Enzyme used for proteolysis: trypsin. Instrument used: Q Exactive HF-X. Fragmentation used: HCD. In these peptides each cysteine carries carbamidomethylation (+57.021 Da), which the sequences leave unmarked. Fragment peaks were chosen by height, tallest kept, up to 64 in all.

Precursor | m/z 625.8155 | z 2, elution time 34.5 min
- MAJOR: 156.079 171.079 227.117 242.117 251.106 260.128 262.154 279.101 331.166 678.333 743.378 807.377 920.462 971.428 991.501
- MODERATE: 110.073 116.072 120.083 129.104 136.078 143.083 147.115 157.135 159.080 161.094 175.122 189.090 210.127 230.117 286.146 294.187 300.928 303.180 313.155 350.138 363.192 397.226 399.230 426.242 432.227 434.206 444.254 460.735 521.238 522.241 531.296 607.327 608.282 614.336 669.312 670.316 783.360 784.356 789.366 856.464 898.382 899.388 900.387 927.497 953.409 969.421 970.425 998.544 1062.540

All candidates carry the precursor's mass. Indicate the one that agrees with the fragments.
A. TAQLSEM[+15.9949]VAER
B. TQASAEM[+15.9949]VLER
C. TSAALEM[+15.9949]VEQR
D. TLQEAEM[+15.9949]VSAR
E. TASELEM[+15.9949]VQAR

Choice C, TSAALEM[+15.9949]VEQR. b and y ions that find a matching peak: 1 for A, 3 for B, 13 for C, 1 for D and 3 for E.

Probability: 0.99
Explained peaks: 175.122 (y1), 303.180 (y2), 432.227 (y3), 531.296 (y4), 678.333 (y5), 807.377 (y6), 920.462 (y7), 460.735 (y7^2), 991.501 (y8), 1062.540 (y9), 189.090 (b2), 260.128 (b3), 331.166 (b4), 444.254 (b5), 614.336 (y5-CH4SO), 743.378 (y6-CH4SO), 789.366 (y6-H2O), 856.464 (y7-CH4SO), 927.497 (y8-CH4SO), 998.544 (y9-CH4SO), 171.079 (b2-H2O), 242.117 (b3-H2O), 313.155 (b4-H2O), 426.242 (b5-H2O), 161.094 (a2), 143.083 (internal AA), 159.080 (internal SA), 230.117 (internal SAA)